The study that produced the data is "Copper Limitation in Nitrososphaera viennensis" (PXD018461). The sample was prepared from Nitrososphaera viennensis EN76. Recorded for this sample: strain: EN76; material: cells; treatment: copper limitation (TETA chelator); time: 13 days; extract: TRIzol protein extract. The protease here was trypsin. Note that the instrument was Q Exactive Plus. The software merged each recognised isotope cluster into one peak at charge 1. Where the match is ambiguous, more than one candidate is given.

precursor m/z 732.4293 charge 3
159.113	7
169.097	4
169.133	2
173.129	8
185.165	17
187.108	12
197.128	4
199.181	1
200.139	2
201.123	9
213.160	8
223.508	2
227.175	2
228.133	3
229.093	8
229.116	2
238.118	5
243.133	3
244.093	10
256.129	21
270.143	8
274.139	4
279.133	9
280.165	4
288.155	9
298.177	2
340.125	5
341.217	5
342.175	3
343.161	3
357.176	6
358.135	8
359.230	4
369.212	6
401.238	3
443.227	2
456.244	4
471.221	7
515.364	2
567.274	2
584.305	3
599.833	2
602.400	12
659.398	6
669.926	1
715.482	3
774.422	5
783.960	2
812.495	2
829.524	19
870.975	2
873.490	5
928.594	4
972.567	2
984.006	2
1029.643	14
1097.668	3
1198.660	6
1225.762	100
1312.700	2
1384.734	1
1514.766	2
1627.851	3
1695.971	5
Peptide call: VSSLLENNLPVTVNISLVRK
Confidence: very high, 99%
PTMs: none | Chemical formula: C97H171N27O30 | Calculated monoisotopic mass: 2194.2685 Da | Error: -1.1 ppm | Explained intensity: 81% | Precursor neutral mass: 2194.266 Da | Stretches of unproven order: V1-S2, E6-N8, P10-V11, L17-K20
Matched peaks: 1225.762 [y11]; 256.129 [b3-H2O]; 829.524 [y7]; 185.165 [internal-LV-CO]; 1029.643 [y9]; 602.400 [y5]; 187.108 [b2]; 244.093 [internal-EN]; 201.123 [internal-SL]; 288.155 [internal-SSL]; 358.135 [internal-ENN]; 173.129 [internal-SL-CO]; 229.093 [internal-NN]; 213.160 [internal-LV]; 270.143 [internal-SSL-H2O]; 159.113 [a2]; 471.221 [internal-LENN]; 369.212 [b4-H2O]; 357.176 [internal-LEN]; 340.125 [internal-ENN-H2O]; 1695.971 [y15]; 274.139 [b3]; 280.165 [internal-PVT-H2O]; 169.097 [b2-H2O]; 197.128 [internal-PV]; 928.594 [y8]; 342.175 [internal-NNL]; 228.133 [internal-NL]; 715.482 [y6]; 243.133 [internal-LE]; 401.238 [internal-SSLL]; 169.133 [internal-PV-CO]; 200.139 [internal-NL-CO]; 227.175 [internal-LL]; 298.177 [internal-PVT]; 812.495 [y7-NH3]; 515.364 [y4]; 669.926 [y12^2]; 199.181 [internal-LL-CO]